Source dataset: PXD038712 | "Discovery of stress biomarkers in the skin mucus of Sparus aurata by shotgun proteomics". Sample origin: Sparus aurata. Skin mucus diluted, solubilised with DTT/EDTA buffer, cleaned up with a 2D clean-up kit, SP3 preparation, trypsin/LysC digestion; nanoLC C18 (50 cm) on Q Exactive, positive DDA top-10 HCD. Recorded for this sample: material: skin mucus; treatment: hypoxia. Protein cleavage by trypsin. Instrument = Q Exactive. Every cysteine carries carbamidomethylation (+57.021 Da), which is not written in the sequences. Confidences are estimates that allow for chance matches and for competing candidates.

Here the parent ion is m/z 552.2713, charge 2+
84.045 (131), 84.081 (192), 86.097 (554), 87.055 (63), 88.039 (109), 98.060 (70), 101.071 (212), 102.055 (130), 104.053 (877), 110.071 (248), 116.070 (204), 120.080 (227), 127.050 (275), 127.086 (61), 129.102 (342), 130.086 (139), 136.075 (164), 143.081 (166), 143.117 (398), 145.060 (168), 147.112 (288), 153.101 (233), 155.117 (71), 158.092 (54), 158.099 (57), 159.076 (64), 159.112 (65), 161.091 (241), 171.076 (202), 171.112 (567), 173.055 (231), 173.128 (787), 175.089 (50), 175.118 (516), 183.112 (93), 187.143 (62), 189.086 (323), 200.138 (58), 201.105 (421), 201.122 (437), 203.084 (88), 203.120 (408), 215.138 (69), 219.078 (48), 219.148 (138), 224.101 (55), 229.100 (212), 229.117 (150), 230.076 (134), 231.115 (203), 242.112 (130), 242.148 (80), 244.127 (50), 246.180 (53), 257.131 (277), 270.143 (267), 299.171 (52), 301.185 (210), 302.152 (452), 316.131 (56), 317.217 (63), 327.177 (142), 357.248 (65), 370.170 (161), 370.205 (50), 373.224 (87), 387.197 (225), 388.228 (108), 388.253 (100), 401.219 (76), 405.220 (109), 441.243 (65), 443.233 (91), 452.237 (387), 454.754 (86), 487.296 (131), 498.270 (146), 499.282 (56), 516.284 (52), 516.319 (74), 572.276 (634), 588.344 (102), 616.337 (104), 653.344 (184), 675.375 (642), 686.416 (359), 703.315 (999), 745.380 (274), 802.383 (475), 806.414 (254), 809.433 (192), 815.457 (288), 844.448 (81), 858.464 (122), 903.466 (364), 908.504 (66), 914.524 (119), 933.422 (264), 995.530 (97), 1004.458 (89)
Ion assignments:
  175.12 y1 +R
  387.20 y3 +PD
  572.28 y5 +GQ
  703.32 y6 +M
  802.38 y7 +V
  933.42 y8 +M
  1004.46 y9 +A
  171.11 b2 +VA
  302.15 b3 +M
  401.22 b4 +V
  158.09 y1-NH3
  370.17 y3-NH3
  153.10 b2-H2O
  143.12 a2
  373.22 a4
  84.05 immonium Q-NH3
  88.04 immonium D
  101.07 immonium Q
  104.05 immonium M
ID: VAMVMGQPDR
Chance of being right: 99%
Chemical formula: C45H78N14O14S2
Calculated mass: 1102.5263 Da
Share of listed intensity explained: 32%
Bond coverage: 7 of 9
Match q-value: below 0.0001
Taxon: Sparus aurata
Precursor neutral mass: 1102.528 Da
Apparently also in the isolation window: STVEGIQAAVK [z=2] - y1 147.11, b2 189.09, y2 246.18, y3 317.22, y4 388.25, y7 686.42, y8 815.46, y9 914.52